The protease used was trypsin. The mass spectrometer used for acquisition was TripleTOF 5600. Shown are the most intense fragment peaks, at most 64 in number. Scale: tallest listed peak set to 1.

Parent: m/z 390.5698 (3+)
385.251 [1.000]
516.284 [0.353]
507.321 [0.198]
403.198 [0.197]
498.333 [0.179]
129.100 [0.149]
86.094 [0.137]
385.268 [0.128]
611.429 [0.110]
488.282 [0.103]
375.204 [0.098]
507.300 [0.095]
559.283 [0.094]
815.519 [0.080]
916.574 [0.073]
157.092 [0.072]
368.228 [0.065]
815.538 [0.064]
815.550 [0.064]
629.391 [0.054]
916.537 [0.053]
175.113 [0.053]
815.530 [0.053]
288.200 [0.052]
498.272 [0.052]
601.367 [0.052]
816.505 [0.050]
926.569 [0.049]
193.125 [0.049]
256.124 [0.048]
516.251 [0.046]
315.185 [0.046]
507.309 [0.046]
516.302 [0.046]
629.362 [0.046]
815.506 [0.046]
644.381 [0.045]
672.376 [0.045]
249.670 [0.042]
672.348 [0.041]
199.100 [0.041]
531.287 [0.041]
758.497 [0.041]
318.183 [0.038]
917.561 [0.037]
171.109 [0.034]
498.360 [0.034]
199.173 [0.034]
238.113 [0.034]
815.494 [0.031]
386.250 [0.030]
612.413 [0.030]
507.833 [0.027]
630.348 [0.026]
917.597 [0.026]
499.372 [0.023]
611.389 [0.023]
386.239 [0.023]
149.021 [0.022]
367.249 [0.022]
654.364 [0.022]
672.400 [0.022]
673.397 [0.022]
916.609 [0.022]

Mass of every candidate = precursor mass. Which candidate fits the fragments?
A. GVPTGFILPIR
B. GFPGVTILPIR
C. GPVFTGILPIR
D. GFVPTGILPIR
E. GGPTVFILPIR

A
Count of matched b and y ions: 11 for A, 7 for B, 8 for C, 7 for D and 8 for E.

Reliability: very strong
Marked peaks: 86.094 = L/I immonium, 129.100 = a_2, 249.670 = y_4++, 288.200 = y_2, 318.183 = internal GFI, 368.228 = y_3-NH3, 385.251 = y_3, 403.198 = internal PTGF, 498.333 = y_4, 507.309 = y_9++, 531.287 = a_6, 559.283 = b_6, 611.429 = y_5, 629.362 = internal PTGFIL, 654.364 = b_7-H2O, 672.376 = b_7, 758.497 = y_6, 815.519 = y_7, 916.574 = y_8